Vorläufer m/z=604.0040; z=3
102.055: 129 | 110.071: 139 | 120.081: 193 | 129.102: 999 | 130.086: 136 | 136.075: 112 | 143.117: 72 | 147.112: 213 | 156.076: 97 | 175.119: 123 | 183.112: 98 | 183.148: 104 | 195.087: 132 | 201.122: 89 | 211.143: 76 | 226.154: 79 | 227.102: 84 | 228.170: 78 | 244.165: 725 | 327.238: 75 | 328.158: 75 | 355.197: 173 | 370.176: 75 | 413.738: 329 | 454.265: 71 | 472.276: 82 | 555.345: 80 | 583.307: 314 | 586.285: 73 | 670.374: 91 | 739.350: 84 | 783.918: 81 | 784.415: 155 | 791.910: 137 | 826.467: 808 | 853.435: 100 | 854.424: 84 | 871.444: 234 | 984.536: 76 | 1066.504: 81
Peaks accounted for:
102.055: Imm-E
129.102: y1-H2O+
130.086: y1-NH3+
147.112: y1+
183.112: internal SL-H2O
201.122: internal SL
211.143: b2-NH3+
226.154: y2-H2O+
227.102: internal PE
228.170: b2+
244.165: y2+
327.238: b3+
355.197: y3-H2O+
413.738: y7++
454.265: y4-H2O+
472.276: y4+
555.345: b5+
583.307: internal PEKVE
670.374: b6+
783.918: b14++
784.415: b7+
791.910: y14++
826.467: y7+
853.435: b8-H2O+
854.424: b8-NH3+
871.444: b8+
984.536: b9+
Suggested sequence: KVVDIDNSLPEKVEPK (very strong, 99%)
PTMs: none
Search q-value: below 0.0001
Order not fixed by the main ion series: K1-V2, D4-I5, P10-K12, V13-E14

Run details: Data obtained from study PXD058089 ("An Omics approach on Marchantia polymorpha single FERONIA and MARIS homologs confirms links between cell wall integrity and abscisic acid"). The material is from Marchantia polymorpha. Recorded for this sample: run type: fraction series; material: thallus with rhizoids; pooled conditions: Tak-1, Tak-2, Mpfer-1, Mpmri-1; extract: strong cation exchange fractionation; fraction: SCX fraction 8. Digest: trypsin. Instrument = Q Exactive Plus; fragmentation = HCD.